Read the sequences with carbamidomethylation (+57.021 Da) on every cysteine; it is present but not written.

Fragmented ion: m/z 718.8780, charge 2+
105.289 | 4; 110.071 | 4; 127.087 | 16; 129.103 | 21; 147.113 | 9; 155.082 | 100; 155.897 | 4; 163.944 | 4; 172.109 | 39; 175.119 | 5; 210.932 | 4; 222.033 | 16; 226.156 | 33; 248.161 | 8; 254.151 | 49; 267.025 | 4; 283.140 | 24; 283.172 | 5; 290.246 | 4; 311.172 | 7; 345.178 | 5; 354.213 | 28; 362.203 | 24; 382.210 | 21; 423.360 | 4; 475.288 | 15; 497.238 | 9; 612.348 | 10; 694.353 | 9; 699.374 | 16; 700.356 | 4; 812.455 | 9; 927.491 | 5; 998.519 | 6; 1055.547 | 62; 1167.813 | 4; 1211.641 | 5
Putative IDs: {"GAPGVGADLSHINTK": 0.99}
PTMs: none
Elemental formula: C61H101N19O21
Theoretical neutral mass: 1435.7419 Da
Mass error: -0.3 ppm
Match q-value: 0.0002
From protein: Malate dehydrogenase (SMACR_08400, A0A8S8ZBS2)
Residues: 54-68
Protein's organism: Sordaria macrospora
Residues the ladder does not order: G1-P3
Peak assignments: y10+ 1055.547; PGV internal 254.151; a5+ 354.213; y3+ 362.203; b4+ 283.140; b5+ 382.210; y1-H2O+ 129.103; y6+ 699.374; y4+ 475.288; y5+ 612.348; PGVGAD internal 497.238; y7+ 812.455; y1+ 147.113; y2+ 248.161; PGVG internal 311.172; y9+ 998.519; y3-NH3+ 345.178; y12+ 1211.641; y8+ 927.491; imm(H) 110.071

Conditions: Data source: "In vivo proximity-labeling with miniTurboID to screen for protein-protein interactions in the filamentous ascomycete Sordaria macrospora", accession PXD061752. The material is from Sordaria macrospora. Conditions of this sample: material: mycelium, biotin affinity-enriched proteins; medium: Biomalt maize medium. For digestion, trypsin was used. MS/MS acquired on Q Exactive HF. The peak lists were processed by MaxQuant, which moves fragments of known charge to their 1+ m/z.